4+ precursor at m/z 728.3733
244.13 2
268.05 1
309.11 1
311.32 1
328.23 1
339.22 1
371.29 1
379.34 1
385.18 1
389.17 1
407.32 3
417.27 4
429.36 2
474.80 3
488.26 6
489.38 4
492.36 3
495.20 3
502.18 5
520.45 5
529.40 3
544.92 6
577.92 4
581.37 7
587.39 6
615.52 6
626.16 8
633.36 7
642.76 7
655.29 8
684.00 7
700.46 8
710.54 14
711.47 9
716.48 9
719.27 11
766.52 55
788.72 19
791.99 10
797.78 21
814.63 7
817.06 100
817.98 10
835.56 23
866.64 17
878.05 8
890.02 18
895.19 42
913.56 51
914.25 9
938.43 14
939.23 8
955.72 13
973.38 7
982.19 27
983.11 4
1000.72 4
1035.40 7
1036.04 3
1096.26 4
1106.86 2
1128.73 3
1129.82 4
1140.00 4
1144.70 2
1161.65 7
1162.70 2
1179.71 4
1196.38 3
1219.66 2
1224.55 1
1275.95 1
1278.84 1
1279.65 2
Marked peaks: y14++ (766.52), y15++ +T (817.06), y16++ +V (866.64), y17++ +G (895.19), y18++ +S (938.43), y19++ +S (982.19), y21++ +DL (1096.26), y23++ +LS (1196.38), y23+++ (797.78), y25+++ +YL (890.02), y26+++ +A (913.56), b4+ (407.32), b5+ +L (520.45), b6+ +L (633.36), b10+ (1035.40), b12+ +SG (1179.71), b15++ +VTG (719.27), b23++ (1144.70), y23-H2O+++ (791.99), b5-H2O+ (502.18), b12-H2O+ (1161.65), b8+ or y24+++ (835.56), b12-H2O+ isotope (1162.70)
Plausible peptides:
* TAAYLLSDLSSGVTGENIHVDSGFHAIK[+8.0142] | secure
PTMs: a heavy SILAC label on K28
Chemical formula: C122[13C]6H200N32[15N]2O43
Monoisotopic mass: 2909.4651 Da
Error: -0.3 ppm
Cleavages seen: 14 of 27
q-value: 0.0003
Protein: Enoyl-[acyl-carrier-protein] reductase [NADPH] (NWMN_0881, A0A0H3K7V7)
Organism: Staphylococcus aureus
Observed mass: 2909.464 Da
Residues the ladder does not order: T1-A2, D8-L9, E16-G23, F24-K28

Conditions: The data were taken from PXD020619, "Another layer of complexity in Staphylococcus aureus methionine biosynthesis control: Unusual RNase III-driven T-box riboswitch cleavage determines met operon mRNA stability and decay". Sampled organism(s): Staphylococcus aureus subsp. aureus str. Newman. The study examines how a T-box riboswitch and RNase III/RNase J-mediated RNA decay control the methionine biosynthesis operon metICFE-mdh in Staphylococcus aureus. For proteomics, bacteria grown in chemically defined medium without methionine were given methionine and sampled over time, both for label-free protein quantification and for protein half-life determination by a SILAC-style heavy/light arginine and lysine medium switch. Sample conditions: strain: Newman; material: cells; medium: chemically defined medium without methionine; treatment: methionine addition after methionine deprivation; dose: 10 mM methionine. The sample was digested using trypsin. Fragment tolerance: 0.5 m/z.